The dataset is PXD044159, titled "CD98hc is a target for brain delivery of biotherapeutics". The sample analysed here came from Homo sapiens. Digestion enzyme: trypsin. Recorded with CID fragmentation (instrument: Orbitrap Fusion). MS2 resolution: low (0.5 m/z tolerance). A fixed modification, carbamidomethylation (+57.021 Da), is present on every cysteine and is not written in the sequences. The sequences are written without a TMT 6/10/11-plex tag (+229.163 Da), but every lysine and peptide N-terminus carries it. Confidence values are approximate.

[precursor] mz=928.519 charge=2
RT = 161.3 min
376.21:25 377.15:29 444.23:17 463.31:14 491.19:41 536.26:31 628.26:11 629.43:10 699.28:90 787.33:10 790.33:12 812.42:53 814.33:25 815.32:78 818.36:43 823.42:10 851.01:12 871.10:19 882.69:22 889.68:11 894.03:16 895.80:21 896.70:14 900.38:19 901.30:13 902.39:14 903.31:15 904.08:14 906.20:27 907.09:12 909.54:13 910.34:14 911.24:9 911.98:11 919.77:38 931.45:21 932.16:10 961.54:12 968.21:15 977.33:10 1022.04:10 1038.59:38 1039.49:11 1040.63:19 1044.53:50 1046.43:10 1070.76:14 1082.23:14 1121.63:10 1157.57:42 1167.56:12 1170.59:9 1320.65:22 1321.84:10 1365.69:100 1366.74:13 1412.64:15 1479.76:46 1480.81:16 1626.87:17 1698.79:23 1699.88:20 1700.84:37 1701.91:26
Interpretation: FNPTELIIYCK
Confidence: 99%
Chemical formula: C81[13C]8H140N16[15N]2O22S; Calculated monoisotopic mass: 1855.0319 Da; Bond coverage: 9 of 10; Species: Homo sapiens; Precursor neutral mass: 1855.023 Da; Order not fixed by the main ion series: P3-T4
Marked peaks: y1+ at 376.21, b1+ at 377.15, a2+ or y5++ at 463.31, b2+ at 491.19, y2+ at 536.26, y3+ at 699.28, a5+ at 790.33, y4+ at 812.42, b5+ at 818.36, p-H2O++ at 919.77, b6+ at 931.45, y6+ at 1038.59, y6+ isotope at 1039.49, b7+ at 1044.53, b8+ at 1157.57, y7+ at 1167.56, b9+ at 1320.65, b9+ isotope at 1321.84, y9+ at 1365.69, y9+ isotope at 1366.74, y10+ at 1479.76